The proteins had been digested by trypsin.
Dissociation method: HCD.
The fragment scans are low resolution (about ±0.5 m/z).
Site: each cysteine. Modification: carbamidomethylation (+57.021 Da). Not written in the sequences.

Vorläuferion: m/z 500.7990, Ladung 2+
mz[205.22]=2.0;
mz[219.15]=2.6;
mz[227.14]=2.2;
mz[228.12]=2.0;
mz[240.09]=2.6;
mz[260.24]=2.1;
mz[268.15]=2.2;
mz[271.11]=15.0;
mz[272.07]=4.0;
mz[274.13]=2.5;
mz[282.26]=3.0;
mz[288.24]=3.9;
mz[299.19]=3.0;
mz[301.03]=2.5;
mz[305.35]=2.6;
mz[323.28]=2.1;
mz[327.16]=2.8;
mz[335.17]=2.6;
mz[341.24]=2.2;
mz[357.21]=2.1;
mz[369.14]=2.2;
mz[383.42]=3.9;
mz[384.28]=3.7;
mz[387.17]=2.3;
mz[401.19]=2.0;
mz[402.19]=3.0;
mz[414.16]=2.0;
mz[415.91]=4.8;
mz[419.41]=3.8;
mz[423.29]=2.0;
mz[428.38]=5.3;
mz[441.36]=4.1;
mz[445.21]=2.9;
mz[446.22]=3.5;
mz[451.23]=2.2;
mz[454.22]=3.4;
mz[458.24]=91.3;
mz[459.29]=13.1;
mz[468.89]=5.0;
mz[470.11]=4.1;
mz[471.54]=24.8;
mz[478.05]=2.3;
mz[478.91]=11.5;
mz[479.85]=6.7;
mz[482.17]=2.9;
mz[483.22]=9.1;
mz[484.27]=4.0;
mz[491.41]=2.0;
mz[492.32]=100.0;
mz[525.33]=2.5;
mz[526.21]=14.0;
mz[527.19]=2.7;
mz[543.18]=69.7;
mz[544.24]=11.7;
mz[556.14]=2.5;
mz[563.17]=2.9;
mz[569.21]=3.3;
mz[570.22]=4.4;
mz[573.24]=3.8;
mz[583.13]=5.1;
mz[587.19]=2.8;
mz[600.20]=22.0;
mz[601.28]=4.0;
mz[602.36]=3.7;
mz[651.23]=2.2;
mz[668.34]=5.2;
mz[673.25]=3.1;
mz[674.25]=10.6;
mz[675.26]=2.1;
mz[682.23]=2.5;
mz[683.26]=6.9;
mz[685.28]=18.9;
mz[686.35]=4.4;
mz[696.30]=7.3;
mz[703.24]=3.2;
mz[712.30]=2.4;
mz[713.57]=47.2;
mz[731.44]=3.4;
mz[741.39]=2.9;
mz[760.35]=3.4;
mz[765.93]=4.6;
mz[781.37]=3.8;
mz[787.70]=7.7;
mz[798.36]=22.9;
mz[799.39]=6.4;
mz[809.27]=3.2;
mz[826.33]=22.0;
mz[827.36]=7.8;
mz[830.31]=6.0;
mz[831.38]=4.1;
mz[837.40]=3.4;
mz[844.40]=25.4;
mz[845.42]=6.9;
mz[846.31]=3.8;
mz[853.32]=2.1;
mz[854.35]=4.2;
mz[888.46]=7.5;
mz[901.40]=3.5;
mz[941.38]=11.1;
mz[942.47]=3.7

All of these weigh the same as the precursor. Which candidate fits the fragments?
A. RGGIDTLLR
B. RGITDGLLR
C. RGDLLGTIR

Choice B (RGITDGLLR). Count of matched b and y ions: 12 for A, 17 for B and 8 for C.

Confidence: 99%
Marked peaks: 271.11 y2-NH3, 299.19 a3, 327.16 b3, 401.19 y3, 458.24 y4, 459.29 y4 iso1, 526.21 b5-NH3, 527.19 b5-NH3 iso1, 543.18 b5, 544.24 b5 iso1, 573.24 y5, 600.20 b6, 601.28 b6 iso1, 674.25 y6, 675.26 y6 iso1, 685.28 a7, 696.30 b7-NH3, 798.36 a8, 826.33 b8, 844.40 y8, 845.42 y8 iso1